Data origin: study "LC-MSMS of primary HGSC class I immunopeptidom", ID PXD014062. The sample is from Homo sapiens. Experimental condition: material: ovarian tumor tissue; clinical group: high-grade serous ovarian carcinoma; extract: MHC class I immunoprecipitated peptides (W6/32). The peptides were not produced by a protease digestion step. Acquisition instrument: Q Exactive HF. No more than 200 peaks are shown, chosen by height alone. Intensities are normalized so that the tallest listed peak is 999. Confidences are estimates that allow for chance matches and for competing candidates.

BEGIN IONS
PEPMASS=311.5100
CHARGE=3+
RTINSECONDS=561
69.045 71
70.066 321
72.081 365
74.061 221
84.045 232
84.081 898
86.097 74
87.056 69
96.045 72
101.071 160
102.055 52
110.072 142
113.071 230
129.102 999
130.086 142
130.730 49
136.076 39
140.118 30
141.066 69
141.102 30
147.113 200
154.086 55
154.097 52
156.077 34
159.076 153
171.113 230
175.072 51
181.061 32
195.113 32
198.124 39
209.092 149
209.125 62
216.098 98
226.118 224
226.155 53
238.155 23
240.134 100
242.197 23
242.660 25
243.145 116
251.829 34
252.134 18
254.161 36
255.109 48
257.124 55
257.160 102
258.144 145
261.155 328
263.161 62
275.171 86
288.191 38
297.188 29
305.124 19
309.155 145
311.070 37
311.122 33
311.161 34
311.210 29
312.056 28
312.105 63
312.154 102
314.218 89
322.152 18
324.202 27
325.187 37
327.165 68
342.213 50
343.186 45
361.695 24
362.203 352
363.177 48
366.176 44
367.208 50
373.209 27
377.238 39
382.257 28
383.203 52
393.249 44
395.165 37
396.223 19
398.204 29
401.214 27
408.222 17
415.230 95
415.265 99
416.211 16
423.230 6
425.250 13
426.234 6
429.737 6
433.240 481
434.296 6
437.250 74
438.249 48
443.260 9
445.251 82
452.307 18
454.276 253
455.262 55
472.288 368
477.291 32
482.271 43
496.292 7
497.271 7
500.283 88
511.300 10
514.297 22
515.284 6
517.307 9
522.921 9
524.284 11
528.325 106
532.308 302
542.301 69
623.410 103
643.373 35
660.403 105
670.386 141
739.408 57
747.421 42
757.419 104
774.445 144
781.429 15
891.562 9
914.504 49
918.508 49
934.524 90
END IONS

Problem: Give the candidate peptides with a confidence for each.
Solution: GTNKVASQK
Confidence: 99%
Other candidates: none in contention

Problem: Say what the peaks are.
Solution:
  129.102 y1-H2O
  84.081 immonium K-NH3
  433.240 y4
  472.288 a5
  72.081 immonium V
  362.203 y3
  532.308 y5
  84.045 immonium Q-NH3
  74.061 y1^2
  147.113 y1
  101.071 immonium Q
  159.076 b2
  258.144 y2-NH3
  774.445 y7
  130.086 y1-NH3
  660.403 y6
  757.419 y7-NH3
  257.160 y2-H2O
  415.230 y4-H2O
  500.283 b5
  275.171 y2
  87.056 immonium N
  141.066 b2-H2O
  383.203 b4-H2O
  342.213 int. NKV
  255.109 b3-H2O
  482.271 b5-H2O
  643.373 y6-NH3
  401.214 b4
  514.297 y5-H2O
  416.211 y4-NH3
  443.260 int. TNKV
  515.284 y5-NH3
  429.737 y8-NH3^2

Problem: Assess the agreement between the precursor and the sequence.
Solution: m/z calculated: 311.5102. Resulting error: -0.6 ppm.